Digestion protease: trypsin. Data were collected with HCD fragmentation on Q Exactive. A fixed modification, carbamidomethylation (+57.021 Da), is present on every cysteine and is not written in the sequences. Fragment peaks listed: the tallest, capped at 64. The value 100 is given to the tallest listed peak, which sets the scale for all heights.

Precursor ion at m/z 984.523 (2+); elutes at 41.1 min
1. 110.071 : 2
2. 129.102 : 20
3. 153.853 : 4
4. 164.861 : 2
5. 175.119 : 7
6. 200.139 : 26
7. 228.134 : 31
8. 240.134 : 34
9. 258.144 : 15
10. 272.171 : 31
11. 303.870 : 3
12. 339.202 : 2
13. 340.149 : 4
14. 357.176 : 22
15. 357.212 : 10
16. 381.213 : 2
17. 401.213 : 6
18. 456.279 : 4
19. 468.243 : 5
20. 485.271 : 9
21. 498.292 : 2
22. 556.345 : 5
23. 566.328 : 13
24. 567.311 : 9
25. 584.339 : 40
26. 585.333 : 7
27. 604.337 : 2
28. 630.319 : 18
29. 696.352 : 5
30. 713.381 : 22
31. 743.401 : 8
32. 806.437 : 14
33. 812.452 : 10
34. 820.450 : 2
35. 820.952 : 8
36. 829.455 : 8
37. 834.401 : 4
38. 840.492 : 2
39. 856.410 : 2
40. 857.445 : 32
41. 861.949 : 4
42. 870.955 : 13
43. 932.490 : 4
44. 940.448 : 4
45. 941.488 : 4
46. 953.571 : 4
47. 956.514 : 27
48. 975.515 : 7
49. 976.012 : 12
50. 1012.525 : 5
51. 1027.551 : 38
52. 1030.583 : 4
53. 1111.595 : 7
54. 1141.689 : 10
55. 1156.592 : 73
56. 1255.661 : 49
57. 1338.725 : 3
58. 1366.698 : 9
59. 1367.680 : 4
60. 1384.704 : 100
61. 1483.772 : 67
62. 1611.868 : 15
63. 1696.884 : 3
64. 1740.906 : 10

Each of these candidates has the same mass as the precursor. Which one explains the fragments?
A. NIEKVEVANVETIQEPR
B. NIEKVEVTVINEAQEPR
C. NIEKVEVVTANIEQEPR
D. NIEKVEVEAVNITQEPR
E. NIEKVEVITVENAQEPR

Answer: D
Count the b and y ions that match: 19 for A, 18 for B, 18 for C, 27 for D and 18 for E.

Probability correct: 99%
Identified fragments:
175.12 y1+
200.14 a2+
228.13 b2+
240.13 internal EK-H2O
258.14 internal EK
272.17 y2+
339.20 internal EKV-H2O
340.15 b3-NH3+
357.18 b3+
357.21 internal EKV
401.21 y3+
456.28 internal KVEV
468.24 b4-NH3+
485.27 b4+
556.35 a5+
566.33 b5-H2O+
567.31 b5-NH3+
584.34 b5+
630.32 y5+
696.35 b6-NH3+
713.38 b6+
743.40 y6+
806.44 y14++
812.45 b7+
857.45 y7+
861.95 y15-H2O++
870.96 y15++
941.49 b8+
956.51 y8+
975.52 parent-H2O++
976.01 parent-NH3++
1012.53 b9+
1027.55 y9+
1111.60 b10+
1156.59 y10+
1255.66 y11+
1338.73 b12+
1366.70 y12-H2O+
1367.68 y12-NH3+
1384.70 y12+
1483.77 y13+
1611.87 y14+
1696.88 b15+
1740.91 y15+